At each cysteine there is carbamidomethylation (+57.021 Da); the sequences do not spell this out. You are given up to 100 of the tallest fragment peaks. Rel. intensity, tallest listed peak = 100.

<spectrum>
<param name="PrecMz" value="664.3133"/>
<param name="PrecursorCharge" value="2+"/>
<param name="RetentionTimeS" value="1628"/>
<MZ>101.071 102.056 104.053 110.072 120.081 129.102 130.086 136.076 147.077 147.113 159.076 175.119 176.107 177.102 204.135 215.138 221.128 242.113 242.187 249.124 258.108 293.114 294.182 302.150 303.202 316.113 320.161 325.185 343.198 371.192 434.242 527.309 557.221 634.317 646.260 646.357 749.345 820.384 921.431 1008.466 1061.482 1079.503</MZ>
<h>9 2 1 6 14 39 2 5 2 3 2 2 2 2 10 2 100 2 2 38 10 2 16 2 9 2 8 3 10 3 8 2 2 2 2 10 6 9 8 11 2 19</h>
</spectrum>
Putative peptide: TFASTADEAMVGK
How sure: 0.99
PTMs: none | Calculated mass: 1326.6126 Da | From protein: DUF5723 domain-containing protein (MXAN_6774, Q1CXI2) | Location: 339-351 | Protein's organism: Myxococcus xanthus
Matched peaks: 102.056 (imm E) | 104.053 (imm M) | 120.081 (imm F) | 129.102 (y1-18) | 130.086 (y1-17) | 147.113 (y1) | 159.076 (internal AS) | 204.135 (y2) | 221.128 (a2) | 249.124 (b2) | 302.150 (b3-18) | 303.202 (y3) | 316.113 (internal ADE) | 320.161 (b3) | 434.242 (y4) | 634.317 (y6) | 749.345 (y7) | 820.384 (y8) | 921.431 (y9) | 1008.466 (y10) | 1061.482 (y11-18) | 1079.503 (y11)

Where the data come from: Sample origin: Myxococcus xanthus DK 1622. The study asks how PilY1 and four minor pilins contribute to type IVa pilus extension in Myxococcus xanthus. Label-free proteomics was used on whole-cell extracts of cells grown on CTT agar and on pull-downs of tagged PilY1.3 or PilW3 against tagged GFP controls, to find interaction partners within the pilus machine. The sample: strain: DK1622 derivative. Proteins were subjected to digestion with trypsin. Instrument = Q Exactive.